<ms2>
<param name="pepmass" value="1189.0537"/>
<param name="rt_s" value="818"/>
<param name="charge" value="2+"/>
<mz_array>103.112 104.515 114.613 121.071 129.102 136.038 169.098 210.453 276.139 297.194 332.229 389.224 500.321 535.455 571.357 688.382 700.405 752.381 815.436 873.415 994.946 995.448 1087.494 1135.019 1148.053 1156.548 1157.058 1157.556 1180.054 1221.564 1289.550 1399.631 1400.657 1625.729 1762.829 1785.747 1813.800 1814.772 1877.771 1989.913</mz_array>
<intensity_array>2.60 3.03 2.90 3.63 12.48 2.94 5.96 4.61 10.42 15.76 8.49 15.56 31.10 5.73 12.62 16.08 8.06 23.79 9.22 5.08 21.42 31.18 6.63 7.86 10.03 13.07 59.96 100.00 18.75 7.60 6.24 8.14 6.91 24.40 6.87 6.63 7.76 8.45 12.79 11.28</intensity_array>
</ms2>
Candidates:
#1 M(ox)KLPEHPEGGEPEDDEAPAKGK [almost certain, 99%]
Mods: oxidation on M1; Molecular formula: C100H157N27O38S; Matched intensity: 84%; Cleavages seen: 11 of 21; Protein: Cell growth-regulating nucleolar protein (LYAR, Q9NX58); Observed mass: 2376.093 Da
Peak assignments:
| m/z | ion |
|---|---|
| 129.102 | y1-H2O |
| 169.098 | int. AP |
| 276.139 | b2 |
| 297.194 | int. PAK |
| 332.229 | y3 |
| 389.224 | b3 |
| 500.321 | y5 |
| 571.357 | y6 |
| 688.382 | b6-CH4SO |
| 700.405 | y7 |
| 752.381 | b6 |
| 815.436 | y8 |
| 994.946 | y19²⁺ |
| 995.448 | y19²⁺+i |
| 1087.494 | b20²⁺ |
| 1156.548 | y11 |
| 1157.058 | precursor-CH4SO²⁺ |
| 1157.556 | precursor-CH4SO²⁺+i |
| 1180.054 | precursor-H2O²⁺ |
| 1221.564 | b11 |
| 1399.631 | y14 |
| 1625.729 | y16 |
| 1813.800 | b17-CH4SO |
| 1877.771 | b17 |

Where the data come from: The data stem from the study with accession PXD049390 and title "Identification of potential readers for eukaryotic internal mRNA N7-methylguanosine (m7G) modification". Species of origin: Homo sapiens. Experimental condition: strain: HepG2; material: cell lysate; extract: biotinylated RNA probe streptavidin pull-down; fraction: gel band 05. The digest was prepared with trypsin. The instrument used was Orbitrap Fusion Lumos.